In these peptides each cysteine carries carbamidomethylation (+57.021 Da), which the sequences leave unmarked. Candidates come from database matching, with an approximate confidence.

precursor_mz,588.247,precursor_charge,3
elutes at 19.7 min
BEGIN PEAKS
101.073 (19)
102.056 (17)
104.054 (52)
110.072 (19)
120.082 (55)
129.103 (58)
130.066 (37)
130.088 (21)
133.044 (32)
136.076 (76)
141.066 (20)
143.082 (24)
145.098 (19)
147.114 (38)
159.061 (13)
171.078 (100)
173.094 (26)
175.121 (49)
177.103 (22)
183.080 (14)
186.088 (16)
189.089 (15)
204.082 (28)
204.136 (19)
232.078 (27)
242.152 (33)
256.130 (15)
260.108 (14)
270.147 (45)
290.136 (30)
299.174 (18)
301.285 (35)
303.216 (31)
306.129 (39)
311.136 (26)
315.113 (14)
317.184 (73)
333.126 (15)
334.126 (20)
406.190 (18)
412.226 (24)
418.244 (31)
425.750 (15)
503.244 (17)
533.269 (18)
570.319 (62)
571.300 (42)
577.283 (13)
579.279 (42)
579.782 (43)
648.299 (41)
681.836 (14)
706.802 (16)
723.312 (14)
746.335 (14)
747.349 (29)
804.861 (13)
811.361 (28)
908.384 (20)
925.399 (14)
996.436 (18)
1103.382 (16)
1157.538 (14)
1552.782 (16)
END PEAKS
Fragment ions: 104.054 [imm M], 129.103 [y1-H2O], 130.088 [y1-NH3], 133.044 [imm C(cam)], 136.076 [imm Y], 147.114 [y1], 303.216 [y2], 306.129 [a2], 315.113 [internal-CAT-H2O], 333.126 [internal-CAT], 334.126 [b2], 406.190 [y6++], 418.244 [y3], 533.269 [y4], 648.299 [y5], 706.802 [y12-NH3++], 811.361 [y6], 908.384 [y7-NH3], 925.399 [y7], 996.436 [y8]
Possible identities:
* M(+15.99)WCATTANYDDDRK | 0.98
PTMs: oxidation on M1
Theoretical neutral mass: 1761.7087 Da
Share of listed intensity explained: 33%
Bond coverage: 9 of 13
Neutral mass: 1761.719 Da

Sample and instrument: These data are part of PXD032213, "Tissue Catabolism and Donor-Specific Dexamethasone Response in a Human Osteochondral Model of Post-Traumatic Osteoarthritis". The sample was prepared from Homo sapiens. The sample: material: explant culture medium; clinical group: normal (Collins grade 0-1); treatment: mechanical injury + TNF-alpha/IL-6/sIL-6R; dose: 60% strain impact; 25 ng/mL TNF-alpha + 50 ng/mL IL-6 + 250 ng/mL sIL-6R; time: pooled medium days 3-21; medium: low-glucose phenol red-free DMEM. The proteins underwent trypsin digestion. The mass spectrometer used was Q Exactive HF-X, with HCD as the fragmentation method.